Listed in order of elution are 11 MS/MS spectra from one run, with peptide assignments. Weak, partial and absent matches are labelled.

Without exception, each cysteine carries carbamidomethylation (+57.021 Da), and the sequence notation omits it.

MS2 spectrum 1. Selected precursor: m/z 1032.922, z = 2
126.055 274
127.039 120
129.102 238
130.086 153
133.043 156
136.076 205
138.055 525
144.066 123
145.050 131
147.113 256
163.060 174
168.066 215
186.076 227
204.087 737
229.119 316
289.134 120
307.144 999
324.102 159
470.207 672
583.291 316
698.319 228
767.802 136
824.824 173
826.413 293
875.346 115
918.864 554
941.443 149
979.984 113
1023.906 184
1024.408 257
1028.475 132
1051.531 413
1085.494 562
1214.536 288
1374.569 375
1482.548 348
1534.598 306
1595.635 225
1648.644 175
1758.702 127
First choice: LDSTNCCEGSDKDIYCK
Chance of being right: 0.99
Also possible: nothing close
PTMs: only the fixed ones
Theoretical neutral mass: 2063.8234 Da
Protein: Muscle LIM protein (692826, Q2F677)
Labelled peaks: 147.113 = y1 | 307.144 = y2 | 470.207 = y3 | 583.291 = y4 | 698.319 = y5 | 826.413 = y6 | 941.443 = y7 | 1028.475 = y8 | 1085.494 = y9 | 1214.536 = y10 | 1374.569 = y11 | 1534.598 = y12 | 767.802 = y12++ | 1648.644 = y13 | 824.824 = y13++ | 875.346 = y14++ | 918.864 = y15++ | 229.119 = b2 | 1482.548 = b13 | 1595.635 = b14 | 1758.702 = b15 | 129.102 = y1-H2O | 130.086 = y1-NH3 | 289.134 = y2-H2O | 1023.906 = precursor-H2O++ | 1024.408 = precursor-NH3++ | 324.102 = internal-YC | 133.043 = imm. C(cam) | 136.076 = imm. Y

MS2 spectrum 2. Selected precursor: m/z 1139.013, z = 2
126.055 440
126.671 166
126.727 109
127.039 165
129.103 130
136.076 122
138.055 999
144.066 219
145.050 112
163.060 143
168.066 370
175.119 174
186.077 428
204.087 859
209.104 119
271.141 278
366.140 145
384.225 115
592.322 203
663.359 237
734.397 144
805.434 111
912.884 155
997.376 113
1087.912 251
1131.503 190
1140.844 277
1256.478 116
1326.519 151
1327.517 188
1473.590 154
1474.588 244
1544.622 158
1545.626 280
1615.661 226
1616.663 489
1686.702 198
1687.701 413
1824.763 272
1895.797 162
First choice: AAQIAHAAAFANAGQCCCAGTR
Chance of being right: 0.90
Also possible: nothing close
PTMs: only the fixed ones
Theoretical neutral mass: 2275.9997 Da
Protein: Mitochondrial aldehyde dehydrogenase (692889, Q2F5Y9)
Labelled peaks: 175.119 = y1 | 271.141 = b3 | 384.225 = b4 | 592.322 = b6 | 663.359 = b7 | 734.397 = b8 | 805.434 = b9

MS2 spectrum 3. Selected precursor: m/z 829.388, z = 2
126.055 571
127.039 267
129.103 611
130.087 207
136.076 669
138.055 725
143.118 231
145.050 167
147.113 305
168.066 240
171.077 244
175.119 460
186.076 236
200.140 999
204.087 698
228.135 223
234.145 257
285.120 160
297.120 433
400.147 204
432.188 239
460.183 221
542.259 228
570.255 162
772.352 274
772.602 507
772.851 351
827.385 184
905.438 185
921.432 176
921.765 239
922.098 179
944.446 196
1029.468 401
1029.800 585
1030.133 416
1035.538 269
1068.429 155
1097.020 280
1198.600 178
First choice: (pyro)-QANYYSDKDITAASK
Chance of being right: 0.90
Also possible: nothing close
PTMs: cyclisation to pyroglutamate on the N-terminus
Theoretical neutral mass: 1656.7631 Da
Labelled peaks: 147.113 = y1 | 234.145 = y2 | 1035.538 = y10 | 1198.600 = y11 | 297.120 = b3 | 460.183 = b4 | 1068.429 = b9 | 129.103 = y1-H2O | 130.087 = y1-NH3 | 432.188 = a4 | 136.076 = imm. Y

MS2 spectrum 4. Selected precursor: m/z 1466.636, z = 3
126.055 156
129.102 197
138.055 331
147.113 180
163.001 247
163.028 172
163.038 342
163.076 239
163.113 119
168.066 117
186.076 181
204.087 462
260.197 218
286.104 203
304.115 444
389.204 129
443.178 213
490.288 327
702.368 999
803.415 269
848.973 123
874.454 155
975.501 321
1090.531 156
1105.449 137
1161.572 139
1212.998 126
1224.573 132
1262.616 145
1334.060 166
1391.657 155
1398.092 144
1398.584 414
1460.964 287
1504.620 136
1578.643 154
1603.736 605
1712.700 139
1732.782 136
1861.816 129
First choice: STDINEDDTNKTEDEEDKETNLEEPDETADTATPDTEIK
Chance of being right: 0.90
Also possible: nothing close
PTMs: none
Theoretical neutral mass: 4396.8685 Da
Protein: Uncharacterized protein (A0A8R2HTL0)
Labelled peaks: 147.113 = y1 | 260.197 = y2 | 490.288 = y4 | 702.368 = y6 | 803.415 = y7 | 874.454 = y8 | 975.501 = y9 | 1090.531 = y10 | 1161.572 = y11 | 1262.616 = y12 | 1391.657 = y13 | 1603.736 = y15 | 1732.782 = y16 | 1861.816 = y17 | 304.115 = b3 | 1578.643 = b14 | 1398.092 = b24++ | 129.102 = y1-H2O | 286.104 = b3-H2O | 1460.964 = precursor-NH3+++ | 443.178 = internal-PDET | 1398.584 = b24++ iso1

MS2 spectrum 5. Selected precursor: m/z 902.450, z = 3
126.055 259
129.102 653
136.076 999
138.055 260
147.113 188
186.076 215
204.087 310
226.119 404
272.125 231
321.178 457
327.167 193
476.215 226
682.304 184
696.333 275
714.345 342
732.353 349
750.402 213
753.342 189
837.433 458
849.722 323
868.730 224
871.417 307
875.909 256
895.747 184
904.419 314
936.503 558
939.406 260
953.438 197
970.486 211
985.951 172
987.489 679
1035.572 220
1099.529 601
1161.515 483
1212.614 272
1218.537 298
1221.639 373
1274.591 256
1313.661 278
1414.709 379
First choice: AAATSTASAPPTDEAAAGEVVSSQTISSK
Chance of being right: 0.90
Also possible: nothing close
PTMs: none
Theoretical neutral mass: 2704.3039 Da
Labelled peaks: 147.113 = y1 | 321.178 = y3 | 750.402 = y7 | 837.433 = y8 | 936.503 = y9 | 1035.572 = y10 | 1221.639 = y12 | 987.489 = y20++ | 732.353 = b9 | 129.102 = y1-H2O | 714.345 = b9-H2O | 272.125 = internal-EAA | 327.167 = internal-ASAP
Likely also present: TSTVTTIEVTQSASSYK, charge 2, m/z 901.97; its peaks: 871.417 = y8 | 970.486 = y9 | 1099.529 = y10 | 1212.614 = y11 | 1313.661 = y12 | 1414.709 = y13

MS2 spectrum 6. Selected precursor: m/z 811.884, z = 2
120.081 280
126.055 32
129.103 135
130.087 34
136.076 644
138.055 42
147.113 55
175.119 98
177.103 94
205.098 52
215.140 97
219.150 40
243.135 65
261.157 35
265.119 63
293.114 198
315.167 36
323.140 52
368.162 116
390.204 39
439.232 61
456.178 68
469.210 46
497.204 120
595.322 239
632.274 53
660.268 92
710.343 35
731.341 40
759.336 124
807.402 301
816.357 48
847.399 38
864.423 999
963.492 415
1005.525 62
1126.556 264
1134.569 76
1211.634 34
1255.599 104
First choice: GFYEYVGPDGVTYR
Chance of being right: 0.99
Also possible: nothing close
PTMs: none
Theoretical neutral mass: 1621.7413 Da
Labelled peaks: 175.119 = y1 | 439.232 = y3 | 595.322 = y5 | 710.343 = y6 | 807.402 = y7 | 864.423 = y8 | 963.492 = y9 | 1126.556 = y10 | 1255.599 = y11 | 205.098 = b2 | 368.162 = b3 | 497.204 = b4 | 660.268 = b5 | 759.336 = b6 | 816.357 = b7 | 847.399 = y8-NH3 | 177.103 = a2 | 469.210 = a4 | 632.274 = a5 | 731.341 = a6 | 265.119 = internal-TY | 293.114 = internal-YE | 456.178 = internal-YEY | 120.081 = imm. F | 136.076 = imm. Y

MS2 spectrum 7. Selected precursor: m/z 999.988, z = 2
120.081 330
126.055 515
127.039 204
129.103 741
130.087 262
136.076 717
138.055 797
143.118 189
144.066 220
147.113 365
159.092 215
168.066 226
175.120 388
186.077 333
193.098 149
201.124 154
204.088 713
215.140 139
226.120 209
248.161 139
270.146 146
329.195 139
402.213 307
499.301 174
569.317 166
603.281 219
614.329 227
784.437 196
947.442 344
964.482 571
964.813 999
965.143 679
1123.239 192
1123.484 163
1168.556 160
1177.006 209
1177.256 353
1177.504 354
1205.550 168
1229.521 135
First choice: VDLTYEYMHAGDSASIVK
Chance of being right: 0.60
Also possible: nothing close
Labelled peaks: 147.113 = y1 | 129.103 = y1-H2O | 130.087 = y1-NH3 | 1205.550 = b10-H2O | 136.076 = imm. Y

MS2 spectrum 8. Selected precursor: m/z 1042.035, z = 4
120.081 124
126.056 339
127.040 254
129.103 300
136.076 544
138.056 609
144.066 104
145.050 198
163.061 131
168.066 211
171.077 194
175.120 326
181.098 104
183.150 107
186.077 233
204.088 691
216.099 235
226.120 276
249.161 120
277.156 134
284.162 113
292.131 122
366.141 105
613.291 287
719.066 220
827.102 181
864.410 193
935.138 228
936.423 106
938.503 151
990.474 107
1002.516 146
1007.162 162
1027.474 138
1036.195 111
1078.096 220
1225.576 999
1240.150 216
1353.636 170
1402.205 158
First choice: IYTPQPIQRPYTPQPTTPILQSQYQPTYTETTQER
Chance of being right: 0.60
Also possible: nothing close
Labelled peaks: 175.120 = y1 | 864.410 = y7 | 1027.474 = y8 | 1225.576 = y10 | 613.291 = y10++ | 1353.636 = y11 | 277.156 = b2 | 249.161 = a2 | 136.076 = imm. Y

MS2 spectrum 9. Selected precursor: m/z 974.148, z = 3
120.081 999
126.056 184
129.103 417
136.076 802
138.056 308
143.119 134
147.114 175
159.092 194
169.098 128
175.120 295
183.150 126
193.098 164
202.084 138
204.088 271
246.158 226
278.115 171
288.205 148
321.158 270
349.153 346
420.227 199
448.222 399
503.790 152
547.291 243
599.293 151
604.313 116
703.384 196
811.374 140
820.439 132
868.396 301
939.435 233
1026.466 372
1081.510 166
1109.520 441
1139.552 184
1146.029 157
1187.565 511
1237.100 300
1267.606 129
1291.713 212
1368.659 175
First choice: SGGFVVGVGGVESCFLTQLSAGPDTHDAR
Chance of being right: 0.99
Also possible: nothing close
PTMs: only the fixed ones
Theoretical neutral mass: 2919.3821 Da
Protein: Presequence protease, mitochondrial (A0A8R2AIX7)
Labelled peaks: 175.120 = y1 | 246.158 = y2 | 599.293 = y5 | 811.374 = y7 | 868.396 = y8 | 939.435 = y9 | 1026.466 = y10 | 1139.552 = y11 | 1267.606 = y12 | 1368.659 = y13 | 1109.520 = y21++ | 1187.565 = y23++ | 1237.100 = y24++ | 202.084 = b3 | 349.153 = b4 | 448.222 = b5 | 547.291 = b6 | 604.313 = b7 | 703.384 = b8 | 321.158 = a4 | 420.227 = a5 | 120.081 = imm. F

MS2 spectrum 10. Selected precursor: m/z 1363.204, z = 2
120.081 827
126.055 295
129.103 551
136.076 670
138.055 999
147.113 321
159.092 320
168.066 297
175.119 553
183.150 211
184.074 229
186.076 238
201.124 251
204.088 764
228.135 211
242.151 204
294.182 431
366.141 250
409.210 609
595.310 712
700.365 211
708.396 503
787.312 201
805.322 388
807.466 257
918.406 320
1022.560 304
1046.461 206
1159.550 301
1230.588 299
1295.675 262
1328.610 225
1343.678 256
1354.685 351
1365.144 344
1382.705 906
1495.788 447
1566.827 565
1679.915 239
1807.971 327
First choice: SDLSTDDAIQLAISCLSQVLSVDFK
Chance of being right: 0.99
Also possible: nothing close
PTMs: only the fixed ones
Theoretical neutral mass: 2724.3528 Da
Protein: Proteasome subunit alpha type (732998, Q1HPR1)
Labelled peaks: 147.113 = y1 | 294.182 = y2 | 409.210 = y3 | 595.310 = y5 | 708.396 = y6 | 807.466 = y7 | 1022.560 = y9 | 1295.675 = y11 | 1382.705 = y12 | 1495.788 = y13 | 1566.827 = y14 | 1679.915 = y15 | 1807.971 = y16 | 805.322 = b8 | 918.406 = b9 | 1046.461 = b10 | 1159.550 = b11 | 1230.588 = b12 | 1343.678 = b13 | 129.103 = y1-H2O | 787.312 = b8-H2O | 1354.685 = precursor-NH3++ | 201.124 = internal-LS | 228.135 = internal-QV | 242.151 = internal-IQ | 120.081 = imm. F

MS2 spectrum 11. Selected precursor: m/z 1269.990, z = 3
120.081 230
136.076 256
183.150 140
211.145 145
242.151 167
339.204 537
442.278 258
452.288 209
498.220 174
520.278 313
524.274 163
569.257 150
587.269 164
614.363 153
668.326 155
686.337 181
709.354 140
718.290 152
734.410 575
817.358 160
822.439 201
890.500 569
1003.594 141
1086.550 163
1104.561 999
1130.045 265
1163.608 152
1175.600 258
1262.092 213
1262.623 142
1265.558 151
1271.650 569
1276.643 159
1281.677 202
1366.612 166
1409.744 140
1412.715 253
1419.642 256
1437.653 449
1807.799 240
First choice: TDDSDAIVSIIQTAEQFVYISVMDYIPATIYTPK
Chance of being right: 0.60
Also possible: nothing close
Labelled peaks: 890.500 = y8 | 1281.677 = y11 | 1412.715 = y12 | 718.290 = b7 | 817.358 = b8 | 120.081 = imm. F | 136.076 = imm. Y

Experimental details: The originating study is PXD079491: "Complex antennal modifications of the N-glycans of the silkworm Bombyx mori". The sample material stems from Bombyx mori. Recorded for this sample: extract: HILIC glycopeptide enrichment, trypsin in-solution digest. The enzyme used for digestion was trypsin. How were the spectra acquired? On Q Exactive HF, using HCD.